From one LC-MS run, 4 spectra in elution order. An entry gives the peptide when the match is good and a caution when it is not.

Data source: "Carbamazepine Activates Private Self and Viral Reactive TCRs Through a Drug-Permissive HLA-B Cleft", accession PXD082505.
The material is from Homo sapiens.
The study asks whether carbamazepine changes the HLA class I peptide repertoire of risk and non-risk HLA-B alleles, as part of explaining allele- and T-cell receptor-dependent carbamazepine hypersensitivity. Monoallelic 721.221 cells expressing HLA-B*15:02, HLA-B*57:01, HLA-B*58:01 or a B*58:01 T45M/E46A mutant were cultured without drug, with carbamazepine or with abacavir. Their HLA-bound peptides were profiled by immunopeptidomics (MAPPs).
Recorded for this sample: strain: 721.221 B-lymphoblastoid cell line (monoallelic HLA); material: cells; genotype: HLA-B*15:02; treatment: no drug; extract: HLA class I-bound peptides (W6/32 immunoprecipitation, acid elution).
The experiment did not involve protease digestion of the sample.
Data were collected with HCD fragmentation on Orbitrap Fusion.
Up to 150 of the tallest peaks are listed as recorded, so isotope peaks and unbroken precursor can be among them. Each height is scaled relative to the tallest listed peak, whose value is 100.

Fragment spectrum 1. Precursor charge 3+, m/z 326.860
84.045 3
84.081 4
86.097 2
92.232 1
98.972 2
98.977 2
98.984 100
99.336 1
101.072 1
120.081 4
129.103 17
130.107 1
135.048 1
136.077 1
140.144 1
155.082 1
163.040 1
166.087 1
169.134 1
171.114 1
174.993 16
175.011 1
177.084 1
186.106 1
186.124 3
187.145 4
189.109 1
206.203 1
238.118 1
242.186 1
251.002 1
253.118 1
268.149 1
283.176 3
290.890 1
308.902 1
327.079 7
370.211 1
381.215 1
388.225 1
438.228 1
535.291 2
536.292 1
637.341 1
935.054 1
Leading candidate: TLKTPGKSF (0.80)
Marked peaks: 84.081 imm(K-NH3) | 86.097 imm(L/I) | 120.081 imm(F) | 166.087 y1 | 187.145 a2 | 253.118 y2 | 268.149 y5++ | 381.215 y3 | 438.228 y4 | 535.291 y5 | 536.292 y5 13C

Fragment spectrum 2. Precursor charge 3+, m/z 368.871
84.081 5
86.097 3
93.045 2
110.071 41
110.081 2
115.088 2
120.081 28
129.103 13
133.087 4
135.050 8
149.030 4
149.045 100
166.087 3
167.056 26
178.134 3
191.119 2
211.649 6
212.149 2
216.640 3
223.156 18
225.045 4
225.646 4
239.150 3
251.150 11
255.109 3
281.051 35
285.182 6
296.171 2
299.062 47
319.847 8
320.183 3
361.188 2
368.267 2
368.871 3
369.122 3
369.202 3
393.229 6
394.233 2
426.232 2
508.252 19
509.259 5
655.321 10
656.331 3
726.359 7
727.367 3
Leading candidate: HIKAFDRAF (0.99)
Molecular formula: C52H77N15O12
Monoisotopic mass: 1103.5876 Da
Matched intensity: 38%
Protein match: Integrator complex subunit 11 (INTS11, Q5TA45)
Protein positions: 304-312
Marked peaks: 84.081 imm(K-NH3) | 86.097 imm(L/I) | 110.071 imm(H) | 120.081 imm(F) | 166.087 y1 | 216.640 b4-H2O++ | 223.156 a2 | 225.646 b4++ | 251.150 b2 | 368.871 precursor+++ | 369.202 precursor+++ 13C | 393.229 y3 | 394.233 y3 13C | 426.232 b7-NH3++ | 508.252 y4 | 509.259 y4 13C | 655.321 y5 | 726.359 y6 | 727.367 y6 13C

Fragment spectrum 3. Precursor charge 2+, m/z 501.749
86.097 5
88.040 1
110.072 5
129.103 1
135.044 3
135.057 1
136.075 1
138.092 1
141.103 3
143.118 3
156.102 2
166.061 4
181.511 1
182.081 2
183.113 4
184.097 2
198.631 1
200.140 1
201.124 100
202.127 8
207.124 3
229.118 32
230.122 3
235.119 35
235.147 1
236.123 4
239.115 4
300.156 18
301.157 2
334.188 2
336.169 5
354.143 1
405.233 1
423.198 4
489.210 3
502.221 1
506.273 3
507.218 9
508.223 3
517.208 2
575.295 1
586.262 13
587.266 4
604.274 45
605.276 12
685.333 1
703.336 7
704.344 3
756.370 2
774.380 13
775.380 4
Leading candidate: DLAVPHTSY (0.99)
Molecular formula: C45H67N11O15
Monoisotopic mass: 1001.4818 Da
Matched intensity: 90%
Protein match: THO complex subunit 2 (THOC2, Q8NI27)
Protein positions: 891-899
Marked peaks: 86.097 imm(L/I) | 88.040 a1 | 110.072 imm(H) | 136.075 imm(Y) | 182.081 y1 | 201.124 a2 | 202.127 a2 13C | 207.124 int(PH-CO) | 229.118 b2 | 230.122 b2 13C | 235.119 int(PH) | 236.123 int(PH) 13C | 239.115 int(HT) | 300.156 b3 | 301.157 b3 13C | 334.188 int(VPH) | 336.169 int(PHT) | 423.198 int(PHTS) | 489.210 y4-H2O | 507.218 y4 | 508.223 y4 13C | 586.262 y5-H2O | 587.266 y5-H2O 13C | 604.274 y5 | 605.276 y5 13C | 685.333 y6-H2O | 703.336 y6 | 704.344 y6 13C | 756.370 y7-H2O | 774.380 y7 | 775.380 y7 13C

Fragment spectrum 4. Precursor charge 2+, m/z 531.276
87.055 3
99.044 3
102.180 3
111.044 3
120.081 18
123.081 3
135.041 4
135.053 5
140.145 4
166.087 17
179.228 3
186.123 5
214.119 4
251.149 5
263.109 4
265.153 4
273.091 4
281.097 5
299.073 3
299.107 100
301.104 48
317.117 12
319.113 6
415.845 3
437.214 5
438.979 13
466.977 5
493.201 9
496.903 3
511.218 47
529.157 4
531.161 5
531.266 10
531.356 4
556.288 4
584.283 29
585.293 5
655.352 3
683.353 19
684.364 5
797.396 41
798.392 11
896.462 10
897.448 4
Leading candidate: HLGEFVNVF (0.99)
Molecular formula: C51H72N12O13
Monoisotopic mass: 1060.5342 Da
Matched intensity: 31%
Protein match: DNA damage-binding protein 1 (DDB1, Q16531)
Protein positions: 999-1007
Marked peaks: 87.055 imm(N) | 120.081 imm(F) | 166.087 y1 | 251.149 b2 | 265.153 y2 | 437.214 b4 | 556.288 a5 | 584.283 b5 | 655.352 a6 | 683.353 b6 | 797.396 b7 | 896.462 b8